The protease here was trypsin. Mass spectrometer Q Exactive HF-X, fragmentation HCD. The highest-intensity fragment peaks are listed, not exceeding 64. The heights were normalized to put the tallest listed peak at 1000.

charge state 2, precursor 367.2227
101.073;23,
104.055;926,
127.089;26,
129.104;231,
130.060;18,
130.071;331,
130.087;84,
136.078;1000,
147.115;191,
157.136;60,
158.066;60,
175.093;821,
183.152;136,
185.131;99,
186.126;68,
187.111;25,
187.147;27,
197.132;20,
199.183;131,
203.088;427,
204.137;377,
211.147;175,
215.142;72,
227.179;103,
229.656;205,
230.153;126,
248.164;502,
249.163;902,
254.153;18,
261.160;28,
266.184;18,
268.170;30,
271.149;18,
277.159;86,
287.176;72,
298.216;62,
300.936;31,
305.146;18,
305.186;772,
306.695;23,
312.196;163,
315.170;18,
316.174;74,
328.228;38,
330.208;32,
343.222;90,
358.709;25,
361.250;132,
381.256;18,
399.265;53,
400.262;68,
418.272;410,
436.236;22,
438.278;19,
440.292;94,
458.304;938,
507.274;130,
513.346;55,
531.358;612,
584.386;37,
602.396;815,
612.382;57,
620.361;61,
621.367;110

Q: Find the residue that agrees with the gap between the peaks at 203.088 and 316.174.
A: The gap equals 113.086 and corresponds to leucine or isoleucine (L/I), which has a residue mass of 113.084.

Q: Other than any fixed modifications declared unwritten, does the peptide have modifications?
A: No, none to report.

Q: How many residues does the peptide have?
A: The peptide is 7 residues long.

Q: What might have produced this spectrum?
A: MALLTGK (99%)

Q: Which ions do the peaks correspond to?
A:
* 104.055 = Imm-M
* 129.104 = y1-H2O
* 130.087 = y1-NH3
* 147.115 = y1
* 157.136 = int. AL-CO
* 175.093 = a2
* 185.131 = int. AL
* 186.126 = y2-H2O
* 187.111 = y2-NH3
* 187.147 = int. LT-CO
* 197.132 = int. LT-H2O
* 199.183 = int. LL-CO
* 203.088 = b2
* 204.137 = y2
* 215.142 = int. LT
* 227.179 = int. LL
* 266.184 = y5^2
* 287.176 = y3-H2O
* 298.216 = int. ALL
* 305.186 = y3
* 316.174 = b3
* 328.228 = int. LLT
* 358.709 = precursor-NH3^2
* 399.265 = int. ALLT
* 400.262 = y4-H2O
* 418.272 = y4
* 513.346 = y5-H2O
* 531.358 = y5
* 584.386 = y6-H2O
* 602.396 = y6

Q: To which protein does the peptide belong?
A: Pyrroline-5-carboxylate reductase (proC, A0A7Z8G4W7, Carnobacterium divergens), residues 212 to 218.

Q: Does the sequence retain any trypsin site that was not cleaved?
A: No missed sites.

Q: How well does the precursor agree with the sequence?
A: +14.2 ppm, based on a calculated m/z of 367.2175.

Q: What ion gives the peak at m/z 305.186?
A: Ion y3 is the peak at m/z 305.186: the last 3 residues (TGK), charge 1+.